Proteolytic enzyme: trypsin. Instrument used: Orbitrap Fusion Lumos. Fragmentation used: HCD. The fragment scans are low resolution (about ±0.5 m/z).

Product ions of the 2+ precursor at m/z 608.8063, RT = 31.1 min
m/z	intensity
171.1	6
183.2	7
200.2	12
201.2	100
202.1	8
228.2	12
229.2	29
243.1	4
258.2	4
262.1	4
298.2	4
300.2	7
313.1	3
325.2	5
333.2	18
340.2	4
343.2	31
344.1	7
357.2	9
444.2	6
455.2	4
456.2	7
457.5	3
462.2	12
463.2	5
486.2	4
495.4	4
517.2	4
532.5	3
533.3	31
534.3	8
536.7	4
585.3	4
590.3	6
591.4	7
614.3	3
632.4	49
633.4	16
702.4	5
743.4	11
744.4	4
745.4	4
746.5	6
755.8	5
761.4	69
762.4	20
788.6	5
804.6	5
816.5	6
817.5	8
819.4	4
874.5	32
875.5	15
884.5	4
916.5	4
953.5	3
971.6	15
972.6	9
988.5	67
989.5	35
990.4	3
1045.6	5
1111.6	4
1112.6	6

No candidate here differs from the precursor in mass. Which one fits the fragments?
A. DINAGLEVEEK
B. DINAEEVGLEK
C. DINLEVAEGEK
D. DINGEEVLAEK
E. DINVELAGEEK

Choice C (DINLEVAEGEK).

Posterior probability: 99%
Ion assignments: 333.2 y3 +GEK | 462.2 y4 +E | 533.3 y5 +A | 632.4 y6 +V | 761.4 y7 +E | 874.5 y8 +L | 988.5 y9 +N | 229.2 b2 +DI | 343.2 b3 +N | 456.2 b4 +L | 585.3 b5 +E | 884.5 b8 +VAE | 444.2 y4-H2O | 614.3 y6-H2O | 743.4 y7-H2O | 971.6 y9-NH3 | 325.2 b3-H2O | 201.2 a2 | 463.2 y4 13C | 534.3 y5 13C | 633.4 y6 13C | 762.4 y7 13C | 875.5 y8 13C | 972.6 y9-NH3 13C | 989.5 y9 13C